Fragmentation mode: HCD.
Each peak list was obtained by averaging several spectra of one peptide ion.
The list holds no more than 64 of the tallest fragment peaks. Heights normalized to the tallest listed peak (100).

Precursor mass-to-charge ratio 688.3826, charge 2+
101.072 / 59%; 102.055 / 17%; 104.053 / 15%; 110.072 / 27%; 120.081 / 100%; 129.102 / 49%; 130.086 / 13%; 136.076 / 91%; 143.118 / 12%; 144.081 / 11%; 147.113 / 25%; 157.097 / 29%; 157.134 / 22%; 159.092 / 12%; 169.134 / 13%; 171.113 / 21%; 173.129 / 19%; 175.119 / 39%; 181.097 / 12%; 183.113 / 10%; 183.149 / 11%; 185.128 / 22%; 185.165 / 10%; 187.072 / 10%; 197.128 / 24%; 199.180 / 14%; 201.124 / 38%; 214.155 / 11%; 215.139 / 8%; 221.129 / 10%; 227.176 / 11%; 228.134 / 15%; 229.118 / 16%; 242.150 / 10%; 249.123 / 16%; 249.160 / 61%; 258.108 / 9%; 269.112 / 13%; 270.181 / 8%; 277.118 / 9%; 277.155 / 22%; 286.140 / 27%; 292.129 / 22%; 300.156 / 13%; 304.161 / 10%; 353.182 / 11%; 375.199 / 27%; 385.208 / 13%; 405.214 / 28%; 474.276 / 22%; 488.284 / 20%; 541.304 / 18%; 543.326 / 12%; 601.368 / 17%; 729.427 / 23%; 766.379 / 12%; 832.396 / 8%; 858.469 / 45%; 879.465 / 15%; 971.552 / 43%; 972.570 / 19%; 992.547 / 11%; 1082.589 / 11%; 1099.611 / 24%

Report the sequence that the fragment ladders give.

The precursor at m/z 688.3826, charge 2+, has a neutral mass of 1374.751 Da.

y ions read from the C-terminal end; the starting point is water plus a proton (19.018):
y1 175.119: +156.101 = R
y2 304.161: +129.042 = E
y3 375.199: +71.038 = A
y4 488.284: +113.085 = L/I
y5 601.368: +113.084 = L/I
y6 729.427: +128.059 = Q
y7 858.469: +129.042 = E
y8 971.552: +113.083 = L/I
y9 1099.611: +128.059 = Q
Delta mass, final y ion to intact peptide (MH+): 276.15 = a gap consistent with L/I + Y

b ions in order from the N-terminus, measured from a proton (1.007):
b2 277.155: +276.148 = a gap consistent with L/I + Y
b3 405.214: +128.059 = Q

These steps get as far as [276.148 Da]QLEQLLAER, leaving the gaps open. Read L as L or I.

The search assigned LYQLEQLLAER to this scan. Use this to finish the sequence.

- LY: calculated 276.147, observed 276.148
The whole peptide comes to 1374.751 Da, against 1374.751 measured.

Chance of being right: 99%
Peaks accounted for:
y1 175.12
y2 304.16
y3 375.20
y4 488.28
y5 601.37
y6 729.43
y7 858.47
y8 971.55
y9 1099.61
b2 277.16
b3 405.21
y9-NH3 1082.59
y9-H2O++ 541.30
a2 249.16
imm(Q) 101.07
imm(E) 102.06
imm(Y) 136.08
y8 M+1 972.57